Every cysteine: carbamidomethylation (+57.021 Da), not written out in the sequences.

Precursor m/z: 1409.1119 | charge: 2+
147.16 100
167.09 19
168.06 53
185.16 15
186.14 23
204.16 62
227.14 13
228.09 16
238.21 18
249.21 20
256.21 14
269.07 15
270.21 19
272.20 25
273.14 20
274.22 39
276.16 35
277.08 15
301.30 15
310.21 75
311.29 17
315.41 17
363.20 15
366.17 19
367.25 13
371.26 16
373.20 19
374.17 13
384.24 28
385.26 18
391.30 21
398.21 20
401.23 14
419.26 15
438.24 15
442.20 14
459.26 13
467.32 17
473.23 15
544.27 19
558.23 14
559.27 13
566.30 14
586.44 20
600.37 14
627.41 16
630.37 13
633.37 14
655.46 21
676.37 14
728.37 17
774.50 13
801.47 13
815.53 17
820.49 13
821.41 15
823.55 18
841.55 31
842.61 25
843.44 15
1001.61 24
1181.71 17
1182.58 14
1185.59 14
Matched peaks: y1 = 147.16, y2 = 310.21, b4 = 371.26, b5 = 442.20, b8 = 728.37, b10 = 1001.61, b12-H2O = 1185.59, a3 = 256.21, b9-H2O or y7-H2O = 823.55, y7 or b9 = 841.55
Top candidate: ADPSAQTGICMAVEGDNCVFDGVIYQ
How sure: low
Neutral mass: 2816.209 Da

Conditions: Digestion: trypsin. The peptide ions were fragmented by HCD. Fragments were measured at unit resolution, so match them within 0.5 m/z.